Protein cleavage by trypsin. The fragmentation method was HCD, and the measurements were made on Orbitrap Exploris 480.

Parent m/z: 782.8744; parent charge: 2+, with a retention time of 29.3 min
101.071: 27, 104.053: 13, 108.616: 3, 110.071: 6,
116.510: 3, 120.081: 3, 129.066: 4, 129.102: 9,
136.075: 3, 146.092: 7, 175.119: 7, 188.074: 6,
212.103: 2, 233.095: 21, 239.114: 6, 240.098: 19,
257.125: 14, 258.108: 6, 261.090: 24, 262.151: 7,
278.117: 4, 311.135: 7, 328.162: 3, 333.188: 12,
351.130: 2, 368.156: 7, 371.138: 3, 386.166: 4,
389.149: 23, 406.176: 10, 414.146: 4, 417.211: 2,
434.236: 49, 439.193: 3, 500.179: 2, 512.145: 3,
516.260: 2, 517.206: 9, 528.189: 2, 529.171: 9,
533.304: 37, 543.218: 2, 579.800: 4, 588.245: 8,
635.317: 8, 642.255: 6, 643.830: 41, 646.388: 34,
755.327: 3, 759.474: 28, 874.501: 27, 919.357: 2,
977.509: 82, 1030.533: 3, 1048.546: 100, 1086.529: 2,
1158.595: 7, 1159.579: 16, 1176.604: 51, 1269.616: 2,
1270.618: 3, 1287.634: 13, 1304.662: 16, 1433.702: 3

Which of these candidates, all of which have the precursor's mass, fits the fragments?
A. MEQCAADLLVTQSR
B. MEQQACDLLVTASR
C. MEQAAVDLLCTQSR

B, that is, MEQQACDLLVTASR.

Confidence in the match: 0.99
Interpreted peaks:
mz,ion
101.071,Imm-Q
104.053,Imm-M
175.119,y1
233.095,a2
240.098,int(EQ-H2O)
257.125,int(QQ)
258.108,int(EQ)
261.090,b2
262.151,y2
328.162,int(QQA)
333.188,y3
368.156,int(EQQ-H2O)
371.138,b3-H2O
386.166,int(EQQ)
389.149,b3
417.211,y4-NH3
434.236,y4
500.179,b4-NH3
516.260,y10-NH3²⁺
517.206,b4
533.304,y5
579.800,y11-H2O²⁺
588.245,b5
643.830,y12-H2O²⁺
646.388,y6
759.474,y7
874.501,y8
919.357,b8
977.509,y9
1030.533,y10-H2O
1048.546,y10
1158.595,y11-H2O
1159.579,y11-NH3
1176.604,y11
1287.634,y12-NH3
1304.662,y12
1433.702,y13